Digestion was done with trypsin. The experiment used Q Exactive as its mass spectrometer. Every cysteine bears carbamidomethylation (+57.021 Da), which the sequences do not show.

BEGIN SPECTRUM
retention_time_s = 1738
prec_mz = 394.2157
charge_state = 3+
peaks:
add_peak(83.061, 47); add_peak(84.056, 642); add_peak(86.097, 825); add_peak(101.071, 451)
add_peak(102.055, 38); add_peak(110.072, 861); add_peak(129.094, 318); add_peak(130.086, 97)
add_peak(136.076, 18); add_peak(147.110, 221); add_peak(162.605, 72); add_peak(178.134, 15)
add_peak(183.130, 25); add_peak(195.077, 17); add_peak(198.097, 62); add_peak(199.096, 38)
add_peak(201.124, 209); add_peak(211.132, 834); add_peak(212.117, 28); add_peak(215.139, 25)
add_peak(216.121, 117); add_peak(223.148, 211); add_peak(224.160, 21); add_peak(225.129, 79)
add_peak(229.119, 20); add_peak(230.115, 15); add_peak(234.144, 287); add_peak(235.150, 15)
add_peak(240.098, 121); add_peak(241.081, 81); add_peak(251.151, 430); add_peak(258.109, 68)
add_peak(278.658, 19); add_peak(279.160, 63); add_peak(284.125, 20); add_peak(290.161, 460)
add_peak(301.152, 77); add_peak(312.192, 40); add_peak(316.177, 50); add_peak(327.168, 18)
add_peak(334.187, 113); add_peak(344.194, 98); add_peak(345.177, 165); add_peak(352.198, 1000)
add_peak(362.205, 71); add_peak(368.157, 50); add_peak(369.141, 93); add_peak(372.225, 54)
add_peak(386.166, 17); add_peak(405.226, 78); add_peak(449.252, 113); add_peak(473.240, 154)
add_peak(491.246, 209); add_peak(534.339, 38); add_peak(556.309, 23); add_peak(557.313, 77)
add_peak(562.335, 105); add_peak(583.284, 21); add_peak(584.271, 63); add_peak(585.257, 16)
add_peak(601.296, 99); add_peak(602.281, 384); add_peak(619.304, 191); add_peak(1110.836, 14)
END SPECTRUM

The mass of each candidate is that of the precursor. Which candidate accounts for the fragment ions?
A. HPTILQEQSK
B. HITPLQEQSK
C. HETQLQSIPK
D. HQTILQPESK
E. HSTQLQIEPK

B (HITPLQEQSK).

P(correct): 99%
Assigned peaks: 86.10 = imm L/I | 101.07 = imm Q | 102.06 = imm E | 110.07 = imm H | 130.09 = y1-17 | 215.14 = int IT | 216.12 = b4-18^2 | 225.13 = b4^2 | 230.12 = int QE-28 | 234.14 = y2 | 235.15 = y2+i | 240.10 = int QE-18 | 251.15 = b2 | 258.11 = int QE | 301.15 = y5-18^2 | 312.19 = int ITP | 334.19 = b3-18 | 344.19 = y3-18 | 345.18 = y3-17 | 352.20 = b3 | 362.21 = y3 | 368.16 = int QEQ-18 | 386.17 = int QEQ | 449.25 = b4 | 473.24 = y4-18 | 491.25 = y4 | 534.34 = a5 | 562.34 = b5 | 601.30 = y5-18 | 602.28 = y5-17 | 619.30 = y5